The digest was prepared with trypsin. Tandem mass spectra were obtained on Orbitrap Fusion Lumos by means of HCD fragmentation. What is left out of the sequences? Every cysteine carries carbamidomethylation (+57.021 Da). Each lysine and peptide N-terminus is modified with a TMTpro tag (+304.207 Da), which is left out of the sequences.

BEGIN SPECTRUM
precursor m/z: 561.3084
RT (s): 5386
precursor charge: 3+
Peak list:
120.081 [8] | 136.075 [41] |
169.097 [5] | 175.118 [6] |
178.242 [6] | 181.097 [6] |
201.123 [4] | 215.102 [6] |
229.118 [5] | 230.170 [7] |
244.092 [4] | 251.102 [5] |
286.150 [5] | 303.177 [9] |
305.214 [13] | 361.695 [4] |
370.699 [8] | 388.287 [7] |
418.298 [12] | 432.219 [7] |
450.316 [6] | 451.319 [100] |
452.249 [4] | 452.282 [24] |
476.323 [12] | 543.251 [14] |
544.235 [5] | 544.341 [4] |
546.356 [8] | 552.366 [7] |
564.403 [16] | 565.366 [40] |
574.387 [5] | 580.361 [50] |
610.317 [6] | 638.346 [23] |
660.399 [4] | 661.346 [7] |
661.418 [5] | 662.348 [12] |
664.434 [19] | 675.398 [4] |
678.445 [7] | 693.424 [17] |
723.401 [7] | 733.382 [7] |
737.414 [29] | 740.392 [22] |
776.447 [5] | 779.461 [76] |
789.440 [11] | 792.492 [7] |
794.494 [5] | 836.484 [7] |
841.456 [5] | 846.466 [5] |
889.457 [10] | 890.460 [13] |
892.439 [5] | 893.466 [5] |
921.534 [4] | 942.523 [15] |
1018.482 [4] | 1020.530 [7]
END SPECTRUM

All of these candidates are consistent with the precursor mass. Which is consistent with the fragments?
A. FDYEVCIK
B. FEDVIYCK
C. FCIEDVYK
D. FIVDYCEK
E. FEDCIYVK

FIVDYCEK, choice D. Matched ions (b and y): 3 for A, 2 for B, 2 for C, 10 for D and 2 for E.

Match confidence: very strong, 99%
Marked peaks: 120.081 imm. F, 136.075 imm. Y, 215.102 VD internal, 305.214 cleaved tag, 361.695 y3-H2O^2, 370.699 y3^2, 451.319 y1, 452.282 b1, 565.366 b2, 580.361 y2, 664.434 b3, 740.392 y3, 779.461 b4, 841.456 p^2, 942.523 b5, 1018.482 y5